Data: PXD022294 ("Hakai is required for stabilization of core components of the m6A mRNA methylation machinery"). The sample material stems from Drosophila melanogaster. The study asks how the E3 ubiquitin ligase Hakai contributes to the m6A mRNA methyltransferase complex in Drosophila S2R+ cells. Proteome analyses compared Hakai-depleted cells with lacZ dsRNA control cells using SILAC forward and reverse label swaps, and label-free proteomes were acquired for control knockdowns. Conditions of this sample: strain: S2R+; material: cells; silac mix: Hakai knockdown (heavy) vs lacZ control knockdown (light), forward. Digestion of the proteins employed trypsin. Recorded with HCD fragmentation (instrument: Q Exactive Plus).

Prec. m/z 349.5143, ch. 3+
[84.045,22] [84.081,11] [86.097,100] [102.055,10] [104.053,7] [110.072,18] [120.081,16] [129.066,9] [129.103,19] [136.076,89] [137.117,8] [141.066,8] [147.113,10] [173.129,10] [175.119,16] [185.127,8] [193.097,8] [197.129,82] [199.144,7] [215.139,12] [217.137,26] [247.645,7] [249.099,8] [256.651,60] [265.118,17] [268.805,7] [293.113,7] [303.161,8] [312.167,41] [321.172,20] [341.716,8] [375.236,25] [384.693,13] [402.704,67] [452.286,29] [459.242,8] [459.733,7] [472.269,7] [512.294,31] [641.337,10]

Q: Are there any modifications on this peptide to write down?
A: No, there is none to report.

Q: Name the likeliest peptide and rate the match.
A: ELYEHSLR 99%

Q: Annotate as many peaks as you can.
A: 175.119: y1, 375.236: y3, 512.294: y4, 256.651: y4^2, 641.337: y5, 321.172: y5^2, 402.704: y6^2, 268.805: y6^3, 459.242: y7^2, 247.645: y4-H2O^2, 312.167: y5-H2O^2, 102.055: a1, 215.139: a2, 265.118: YE-CO internal, 293.113: YE internal, 84.045: imm. E-H2O, 86.097: imm. L/I, 110.072: imm. H, 136.076: imm. Y